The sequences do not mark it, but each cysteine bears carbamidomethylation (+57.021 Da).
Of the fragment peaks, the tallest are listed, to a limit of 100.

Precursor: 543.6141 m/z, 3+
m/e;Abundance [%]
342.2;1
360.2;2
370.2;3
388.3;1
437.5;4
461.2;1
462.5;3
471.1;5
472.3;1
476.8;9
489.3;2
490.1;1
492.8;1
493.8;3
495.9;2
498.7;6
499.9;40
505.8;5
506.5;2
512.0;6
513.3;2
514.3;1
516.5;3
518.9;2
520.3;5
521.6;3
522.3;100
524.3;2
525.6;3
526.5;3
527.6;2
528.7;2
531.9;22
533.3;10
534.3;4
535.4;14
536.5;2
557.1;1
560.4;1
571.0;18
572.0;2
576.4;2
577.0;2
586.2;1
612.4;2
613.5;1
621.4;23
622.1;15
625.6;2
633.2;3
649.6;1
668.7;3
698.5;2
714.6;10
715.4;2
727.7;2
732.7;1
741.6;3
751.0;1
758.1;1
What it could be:
1. GGSWTAPVPNKGDSKK [99%]
Modified residues: none; Formula: C71H113N21O23; Theoretical neutral mass: 1627.8318 Da; Neutral mass: 1627.820 Da; Order not shown by the fragments: G1-S3, P7-V8, P9-K16
Marked peaks:
  437.5 y8^2
  476.8 y13^3
  489.3 b5
  499.9 y14-18^3
  535.4 y10^2
  571.0 y11^2
  621.4 y12^2
  714.6 y13^2

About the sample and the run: This sample is of Chlamydomonas reinhardtii origin. Sample conditions: run type: fraction series; strain: UTEX 2337 (cell wall-less); material: whole cells; extract: nuclear extract (CelLytic PN kit); method: size exclusion fractionation (BioSep-SEC-s4000), Orbitrap Fusion; fraction: 34. enzyme=trypsin. Fragment m/z values are accurate only to about 0.5.